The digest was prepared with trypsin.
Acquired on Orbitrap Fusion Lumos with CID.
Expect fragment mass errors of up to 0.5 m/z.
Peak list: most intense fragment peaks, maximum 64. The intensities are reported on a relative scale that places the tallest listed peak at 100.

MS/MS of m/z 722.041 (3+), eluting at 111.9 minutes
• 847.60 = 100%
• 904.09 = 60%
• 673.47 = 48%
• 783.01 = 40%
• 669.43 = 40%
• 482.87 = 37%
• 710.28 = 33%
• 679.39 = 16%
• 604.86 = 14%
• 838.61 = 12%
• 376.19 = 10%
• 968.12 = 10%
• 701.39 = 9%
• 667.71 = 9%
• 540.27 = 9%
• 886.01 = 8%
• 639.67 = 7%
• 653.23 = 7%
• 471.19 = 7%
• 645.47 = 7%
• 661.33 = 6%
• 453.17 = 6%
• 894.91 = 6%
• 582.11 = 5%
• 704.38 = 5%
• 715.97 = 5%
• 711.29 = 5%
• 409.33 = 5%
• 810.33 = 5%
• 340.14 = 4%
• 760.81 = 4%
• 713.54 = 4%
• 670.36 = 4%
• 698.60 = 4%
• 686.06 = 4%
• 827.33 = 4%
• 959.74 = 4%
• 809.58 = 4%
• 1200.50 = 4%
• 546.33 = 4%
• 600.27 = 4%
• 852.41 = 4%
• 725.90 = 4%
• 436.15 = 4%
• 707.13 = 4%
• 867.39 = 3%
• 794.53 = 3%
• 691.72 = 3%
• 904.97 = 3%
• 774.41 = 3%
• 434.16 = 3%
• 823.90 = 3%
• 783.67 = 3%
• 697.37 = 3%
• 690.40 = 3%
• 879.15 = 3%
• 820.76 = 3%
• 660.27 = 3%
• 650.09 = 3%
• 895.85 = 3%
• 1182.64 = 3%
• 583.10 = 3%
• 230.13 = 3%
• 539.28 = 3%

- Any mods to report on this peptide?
  Yes. On the peptide: a TMT 6/10/11-plex tag on K17.

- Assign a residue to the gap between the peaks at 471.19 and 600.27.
  The gap comes to 129.08. The residue that fits is glutamate (E), residue mass 129.04.

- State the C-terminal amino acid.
  Lysine (K)

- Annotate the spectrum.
  y1+ at 376.19; y3+ at 546.33; y4+ at 661.33; y6++ at 482.87; y7++ at 540.27; y8++ at 604.86; y9++ at 669.43; y10++ at 725.90; y11++ at 783.01; y12++ at 847.60; y13++ at 904.09; y14++ at 968.12; y15+++ at 679.39; b3+ at 230.13; b5+ at 471.19; b6+ at 600.27; b8+ at 827.33; b11+ at 1200.50; b4-H2O+ at 340.14; b5-H2O+ at 453.17; b16-H2O++ at 886.01; b15++ or y12-H2O++ at 838.61

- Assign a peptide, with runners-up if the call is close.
  AGTQIENIEEDFRDGLK[+229.1629] [secure, 99%]

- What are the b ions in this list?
  b3, b5, b6, b8 and b11.